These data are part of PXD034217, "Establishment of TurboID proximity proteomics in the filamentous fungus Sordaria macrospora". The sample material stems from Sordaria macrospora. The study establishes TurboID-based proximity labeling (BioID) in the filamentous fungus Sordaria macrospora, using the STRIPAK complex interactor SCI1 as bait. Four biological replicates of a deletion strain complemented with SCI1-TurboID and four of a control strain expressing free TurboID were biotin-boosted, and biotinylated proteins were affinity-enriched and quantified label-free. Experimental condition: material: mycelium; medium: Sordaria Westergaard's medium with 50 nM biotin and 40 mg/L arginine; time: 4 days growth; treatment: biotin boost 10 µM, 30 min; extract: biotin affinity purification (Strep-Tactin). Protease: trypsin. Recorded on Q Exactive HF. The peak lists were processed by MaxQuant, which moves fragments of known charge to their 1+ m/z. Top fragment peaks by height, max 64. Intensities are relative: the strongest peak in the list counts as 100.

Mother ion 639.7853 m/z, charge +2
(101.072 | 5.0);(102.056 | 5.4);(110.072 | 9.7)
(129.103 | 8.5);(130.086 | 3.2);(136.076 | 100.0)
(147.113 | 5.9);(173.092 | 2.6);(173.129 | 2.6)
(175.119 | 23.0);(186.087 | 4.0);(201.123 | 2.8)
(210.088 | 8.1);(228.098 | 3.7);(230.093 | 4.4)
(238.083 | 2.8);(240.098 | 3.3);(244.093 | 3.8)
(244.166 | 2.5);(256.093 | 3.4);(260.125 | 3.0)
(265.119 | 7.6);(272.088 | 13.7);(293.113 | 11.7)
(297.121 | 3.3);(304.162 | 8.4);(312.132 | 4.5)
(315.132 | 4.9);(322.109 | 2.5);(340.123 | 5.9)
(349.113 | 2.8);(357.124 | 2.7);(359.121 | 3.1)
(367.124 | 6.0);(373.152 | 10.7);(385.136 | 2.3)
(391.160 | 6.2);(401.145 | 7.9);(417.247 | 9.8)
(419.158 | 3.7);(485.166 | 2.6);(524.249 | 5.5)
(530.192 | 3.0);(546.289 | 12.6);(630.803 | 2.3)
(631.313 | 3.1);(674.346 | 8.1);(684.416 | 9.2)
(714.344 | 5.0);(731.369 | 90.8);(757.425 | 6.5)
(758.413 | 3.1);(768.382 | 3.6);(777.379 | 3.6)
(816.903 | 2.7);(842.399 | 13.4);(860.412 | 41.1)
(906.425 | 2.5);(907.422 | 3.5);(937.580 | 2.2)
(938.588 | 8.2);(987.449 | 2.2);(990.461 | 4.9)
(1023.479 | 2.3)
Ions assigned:
immonium Y 136.076
y6 731.369
y7 860.412
y1 175.119
y7-H2O 842.399
y4 546.289
internal YE 293.113
y3 417.247
y2 304.162
y5 674.346
b4-H2O 401.145
internal TY 265.119
a4 391.160
immonium E 102.056
immonium Q 101.072
y6-NH3 714.344
internal EGQ 315.132
internal GQ 186.087
b4 419.158
a3 228.098
b3 256.093
internal EGQ-H2O 297.121
b5-H2O 530.192
b3-H2O 238.083
y8 1023.479
Peptide matches:
- N(-17.03)GTYEGQELER 0.70